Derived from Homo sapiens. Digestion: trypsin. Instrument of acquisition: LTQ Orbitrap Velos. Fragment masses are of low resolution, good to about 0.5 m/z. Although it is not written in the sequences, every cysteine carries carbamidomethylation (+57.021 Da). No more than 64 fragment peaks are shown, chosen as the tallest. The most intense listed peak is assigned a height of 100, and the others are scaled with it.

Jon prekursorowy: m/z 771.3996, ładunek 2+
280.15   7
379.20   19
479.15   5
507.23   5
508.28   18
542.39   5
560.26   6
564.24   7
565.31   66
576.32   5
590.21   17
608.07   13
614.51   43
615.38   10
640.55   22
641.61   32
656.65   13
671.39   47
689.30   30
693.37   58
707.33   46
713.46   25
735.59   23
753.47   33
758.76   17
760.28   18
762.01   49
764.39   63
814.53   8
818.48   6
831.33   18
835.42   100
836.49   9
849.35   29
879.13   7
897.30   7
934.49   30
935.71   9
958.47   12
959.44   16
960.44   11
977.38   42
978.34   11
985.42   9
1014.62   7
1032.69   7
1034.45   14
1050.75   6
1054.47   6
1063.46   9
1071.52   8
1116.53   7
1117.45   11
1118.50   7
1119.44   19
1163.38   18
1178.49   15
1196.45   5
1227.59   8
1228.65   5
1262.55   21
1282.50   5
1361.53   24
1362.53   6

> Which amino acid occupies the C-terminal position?
R, that is, arginine.

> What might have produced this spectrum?
SLYDEVAAQGEVVR(+6.02)
Estimated confidence: confident, 99%
Alternative assignments: none found

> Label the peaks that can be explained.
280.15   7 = y2
379.20   19 = y3
479.15   5 = b4
507.23   5 = none
508.28   18 = y4
542.39   5 = none
560.26   6 = none
564.24   7 = none
565.31   66 = y5
576.32   5 = none
590.21   17 = b5-H2O
608.07   13 = b5
614.51   43 = none
615.38   10 = none
640.55   22 = none
641.61   32 = none
656.65   13 = none
671.39   47 = y12^2
689.30   30 = b6-H2O
693.37   58 = y6
707.33   46 = b6
713.46   25 = none
735.59   23 = none
753.47   33 = none
758.76   17 = none
760.28   18 = b7-H2O
762.01   49 = p-H2O^2
764.39   63 = y7
814.53   8 = none
818.48   6 = y8-NH3
831.33   18 = b8-H2O
835.42   100 = y8
836.49   9 = y8+i
849.35   29 = b8
879.13   7 = none
897.30   7 = none
934.49   30 = y9
935.71   9 = none
958.47   12 = none
959.44   16 = b9-H2O
960.44   11 = b9-H2O+i
977.38   42 = b9
978.34   11 = b9+i
985.42   9 = none
1014.62   7 = none
1032.69   7 = none
1034.45   14 = b10
1050.75   6 = none
1054.47   6 = none
1063.46   9 = y10
1071.52   8 = none
1116.53   7 = none
1117.45   11 = none
1118.50   7 = none
1119.44   19 = none
1163.38   18 = b11
1178.49   15 = y11
1196.45   5 = none
1227.59   8 = none
1228.65   5 = none
1262.55   21 = b12
1282.50   5 = none
1361.53   24 = b13
1362.53   6 = b13+i

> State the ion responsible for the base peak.
For m/z 835.42, the assignment is y8: the last 8 residues (AAQGEVVR), charge 1+.

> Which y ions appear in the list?
y2, y3, y4, y5, y6, y7, y8, y9, y10, y11 and y12.

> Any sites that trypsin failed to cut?
No, none.